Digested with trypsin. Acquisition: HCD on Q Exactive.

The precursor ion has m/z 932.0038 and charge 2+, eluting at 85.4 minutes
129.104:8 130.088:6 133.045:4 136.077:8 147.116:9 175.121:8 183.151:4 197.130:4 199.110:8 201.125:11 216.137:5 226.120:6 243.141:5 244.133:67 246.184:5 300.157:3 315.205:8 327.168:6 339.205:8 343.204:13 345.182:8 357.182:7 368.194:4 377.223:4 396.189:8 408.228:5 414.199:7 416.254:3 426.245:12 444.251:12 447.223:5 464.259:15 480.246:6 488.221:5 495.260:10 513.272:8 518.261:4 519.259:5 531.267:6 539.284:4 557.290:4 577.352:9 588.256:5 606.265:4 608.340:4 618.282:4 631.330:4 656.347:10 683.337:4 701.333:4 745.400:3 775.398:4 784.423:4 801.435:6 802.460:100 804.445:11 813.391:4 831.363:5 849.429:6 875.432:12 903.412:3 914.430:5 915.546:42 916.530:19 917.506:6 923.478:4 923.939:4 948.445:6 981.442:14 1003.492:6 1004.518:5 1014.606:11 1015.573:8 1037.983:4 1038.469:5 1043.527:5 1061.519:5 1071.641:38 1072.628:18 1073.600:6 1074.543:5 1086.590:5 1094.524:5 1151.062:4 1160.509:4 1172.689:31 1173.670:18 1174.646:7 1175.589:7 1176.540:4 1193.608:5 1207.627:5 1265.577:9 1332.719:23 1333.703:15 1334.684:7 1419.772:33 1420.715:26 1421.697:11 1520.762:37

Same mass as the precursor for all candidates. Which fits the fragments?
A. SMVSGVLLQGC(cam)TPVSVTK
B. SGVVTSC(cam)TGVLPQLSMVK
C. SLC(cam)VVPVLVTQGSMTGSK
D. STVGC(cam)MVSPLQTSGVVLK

Option B.

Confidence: confident, 99%
Assigned peaks:
y1-H2O+	129.104
y1-NH3+	130.088
imm. C(cam)	133.045
y1+	147.116
internal VT	201.125
a3+	216.137
b3-H2O+	226.120
b3+	244.133
y2+	246.184
a4+	315.205
internal LPQ	339.205
b4+	343.204
y3+	377.223
a5+	416.254
b5-H2O+	426.245
b5+	444.251
y4-NH3+	447.223
y4+	464.259
b6-H2O+	513.272
y5+	577.352
internal PQLSMV	656.347
y15-H2O++	801.435
y7+	802.460
b9-H2O+	831.363
y8+	915.546
precursor-NH3++	923.478
b10+	948.445
y9+	1014.606
b11-H2O+	1043.527
b11+	1061.519
y10+	1071.641
y11+	1172.689
y12+	1332.719
y13+	1419.772
y14+	1520.762